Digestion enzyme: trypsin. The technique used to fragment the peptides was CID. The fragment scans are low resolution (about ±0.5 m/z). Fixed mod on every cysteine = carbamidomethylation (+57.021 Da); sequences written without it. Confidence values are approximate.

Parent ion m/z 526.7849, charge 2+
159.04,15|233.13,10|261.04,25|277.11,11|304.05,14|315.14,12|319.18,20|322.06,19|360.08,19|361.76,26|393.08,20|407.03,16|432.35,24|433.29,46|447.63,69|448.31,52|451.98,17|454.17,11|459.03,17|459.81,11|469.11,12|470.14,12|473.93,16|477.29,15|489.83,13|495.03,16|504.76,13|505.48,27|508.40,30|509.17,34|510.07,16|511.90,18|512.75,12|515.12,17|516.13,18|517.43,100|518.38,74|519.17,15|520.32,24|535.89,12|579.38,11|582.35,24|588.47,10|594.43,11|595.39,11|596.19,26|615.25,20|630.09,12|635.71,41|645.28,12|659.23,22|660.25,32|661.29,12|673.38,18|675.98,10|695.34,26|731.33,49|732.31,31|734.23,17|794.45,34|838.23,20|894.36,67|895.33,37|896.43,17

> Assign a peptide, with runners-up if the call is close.
SAYADLIATK
Confidence in the match: confident

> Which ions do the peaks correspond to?
159.04 -> b2+, 304.05 -> b3-H2O+, 319.18 -> y3+, 322.06 -> b3+, 393.08 -> b4+, 432.35 -> y4+, 447.63 -> y8++, 517.43 -> parent-H2O++, 660.25 -> y6+, 661.29 -> y6+ iso1, 731.33 -> y7+, 734.23 -> b7+, 894.36 -> y8+, 895.33 -> y8+ iso1

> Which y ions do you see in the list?
y3, y4, y6, y7 and y8.

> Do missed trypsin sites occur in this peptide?
None were missed.

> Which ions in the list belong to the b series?
b2, b3, b4 and b7.